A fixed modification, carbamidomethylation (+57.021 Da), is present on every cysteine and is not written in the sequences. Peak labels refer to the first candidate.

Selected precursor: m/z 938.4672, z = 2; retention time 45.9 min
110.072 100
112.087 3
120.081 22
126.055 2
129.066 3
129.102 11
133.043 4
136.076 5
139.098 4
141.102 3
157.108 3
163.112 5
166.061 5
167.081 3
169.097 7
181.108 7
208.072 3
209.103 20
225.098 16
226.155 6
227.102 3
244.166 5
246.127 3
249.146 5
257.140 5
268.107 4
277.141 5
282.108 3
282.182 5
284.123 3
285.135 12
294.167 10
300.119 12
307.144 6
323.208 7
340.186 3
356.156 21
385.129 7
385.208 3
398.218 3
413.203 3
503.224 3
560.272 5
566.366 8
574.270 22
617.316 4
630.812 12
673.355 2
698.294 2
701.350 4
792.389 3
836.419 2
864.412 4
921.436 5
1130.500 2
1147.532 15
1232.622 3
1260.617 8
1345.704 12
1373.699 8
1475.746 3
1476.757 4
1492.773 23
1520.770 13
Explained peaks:
y3	356.156
y4	503.224
b2	294.167
b5	701.350
b6	864.412
b7	921.436
b9	1147.532
b9^2	574.270
b10	1260.617
b10^2	630.812
b11	1373.699
b12	1520.770
b2-NH3	277.141
b9-NH3	1130.500
a5	673.355
a6	836.419
a10	1232.622
a11	1345.704
a12	1492.773
internal HA-CO	181.108
internal HA	209.103
internal PE	227.102
internal FH-CO	257.140
internal GPE	284.123
internal FH	285.135
internal PEL	340.186
internal LFH	398.218
imm. H	110.072
imm. R-NH3	112.087
imm. F	120.081
imm. Y	136.076
Suggested sequence: RHPYFYGPELLFHAE - almost certain
Modifications: none
Formula: C91H122N22O22
Backbone bonds with an ion: 8 of 14
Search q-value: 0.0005
Neutral mass: 1874.920 Da
Specificity: one end was not made by the enzyme
Residues the ladder does not order: R1-H2, P3-F5, P8-E9, H13-E15

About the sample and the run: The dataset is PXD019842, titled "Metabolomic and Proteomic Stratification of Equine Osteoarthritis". The sample comes from Equus caballus. Conditions of this sample: material: synovial fluid; extract: native (no depletion). Proteolysis was carried out with trypsin. Which instrument? Q Exactive.